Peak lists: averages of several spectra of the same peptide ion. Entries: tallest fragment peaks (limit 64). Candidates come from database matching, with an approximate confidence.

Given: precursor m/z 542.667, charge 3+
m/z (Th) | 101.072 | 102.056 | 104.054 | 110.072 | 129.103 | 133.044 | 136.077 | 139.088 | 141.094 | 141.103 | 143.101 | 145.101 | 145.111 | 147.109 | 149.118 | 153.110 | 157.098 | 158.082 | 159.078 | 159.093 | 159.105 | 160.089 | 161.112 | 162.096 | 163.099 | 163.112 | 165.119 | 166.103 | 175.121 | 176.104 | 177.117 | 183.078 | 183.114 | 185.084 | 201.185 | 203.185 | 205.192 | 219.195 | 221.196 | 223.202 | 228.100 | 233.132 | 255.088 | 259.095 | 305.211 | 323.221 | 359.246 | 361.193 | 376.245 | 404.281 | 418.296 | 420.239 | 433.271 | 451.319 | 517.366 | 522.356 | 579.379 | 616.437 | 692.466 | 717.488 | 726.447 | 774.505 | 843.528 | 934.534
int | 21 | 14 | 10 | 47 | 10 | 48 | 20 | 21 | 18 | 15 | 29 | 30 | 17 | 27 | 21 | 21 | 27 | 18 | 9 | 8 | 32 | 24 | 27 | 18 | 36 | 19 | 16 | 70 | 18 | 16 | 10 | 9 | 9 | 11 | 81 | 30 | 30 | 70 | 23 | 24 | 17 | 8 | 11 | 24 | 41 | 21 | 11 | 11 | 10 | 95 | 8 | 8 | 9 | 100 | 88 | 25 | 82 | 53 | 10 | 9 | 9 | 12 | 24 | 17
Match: (itraq8)-VIVTGC(cam)LGAK(itraq8)
Match confidence: confident, 99%
Modifications: an iTRAQ 8-plex tag on the N-terminus, carbamidomethylation on C6 and an iTRAQ 8-plex tag on K10
Elemental formula: C58[13C]14H128N18[15N]2O19S
Calculated mass: 1624.9796 Da
Cleavages seen: 9 of 9
Source protein: Ribosomal protein uS12 methylthiotransferase RimO (rimO, P0AEI4)
Species: Escherichia coli
Stretches of unproven order: none
Explained peaks:
y(1)	451.32
y(2)	522.36
y(3)	579.38
y(4)	692.47
b(1)	404.28
b(2)	517.37
b(3)	616.44
b(4)	717.49
b(5)	774.51
b(6)	934.53
Imm-C(cam)	133.04
cleaved tag	305.21

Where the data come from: Origin (species): Escherichia coli. Ions fragmented via HCD.